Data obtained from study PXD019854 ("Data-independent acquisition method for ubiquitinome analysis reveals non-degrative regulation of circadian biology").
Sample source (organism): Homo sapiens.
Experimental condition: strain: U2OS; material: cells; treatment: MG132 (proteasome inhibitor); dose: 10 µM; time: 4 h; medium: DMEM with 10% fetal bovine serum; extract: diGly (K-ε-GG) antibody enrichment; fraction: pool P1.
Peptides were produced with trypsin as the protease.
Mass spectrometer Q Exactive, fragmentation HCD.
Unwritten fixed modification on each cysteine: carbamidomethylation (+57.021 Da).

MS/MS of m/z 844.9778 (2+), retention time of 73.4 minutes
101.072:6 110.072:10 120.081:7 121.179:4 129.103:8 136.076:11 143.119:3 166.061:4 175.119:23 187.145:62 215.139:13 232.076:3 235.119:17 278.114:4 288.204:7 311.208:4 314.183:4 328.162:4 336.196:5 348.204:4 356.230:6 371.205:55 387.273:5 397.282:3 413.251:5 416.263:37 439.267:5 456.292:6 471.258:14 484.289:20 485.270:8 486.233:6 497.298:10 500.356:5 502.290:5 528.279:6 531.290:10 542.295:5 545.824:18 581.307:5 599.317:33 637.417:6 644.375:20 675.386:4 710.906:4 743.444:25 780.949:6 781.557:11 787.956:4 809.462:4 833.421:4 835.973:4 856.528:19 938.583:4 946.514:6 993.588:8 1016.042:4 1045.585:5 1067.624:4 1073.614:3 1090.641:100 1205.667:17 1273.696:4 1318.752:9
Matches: {"AGK[GG]LDPHLVLDQLR": "firm, 99%"}
PTMs: a diglycine remnant of ubiquitin on K3 | Formula: C74H125N23O22 | Calculated monoisotopic mass: 1687.9370 Da | Cleavages seen: 13 of 13 | Order not fixed by the main ion series: none
What each peak is: 1090.641 is y9, 371.205 is b3, 416.263 is y3, 599.317 is b5, 743.444 is y6, 175.119 is y1, 484.289 is b4, 644.375 is y5, 856.528 is y7, 545.824 is y9(2+), 235.119 is int PH, 1205.667 is y10, 471.258 is int K[GG]LD, 531.290 is y4, 497.298 is y8(2+), 110.072 is imm H, 1318.752 is y11, 993.588 is y8, 288.204 is y2, 101.072 is a2, 946.514 is b8, 356.230 is int K[GG]L, 780.949 is y12(2+), 528.279 is int GK[GG]LD, 456.292 is a4, 1045.585 is b9, 413.251 is int GK[GG]L, 581.307 is b5-18, 835.973 is p-18(2+), 675.386 is int PHLVLD, 833.421 is b7, 1273.696 is b11, 809.462 is y13(2+), 348.204 is int PHL, 1073.614 is y9-17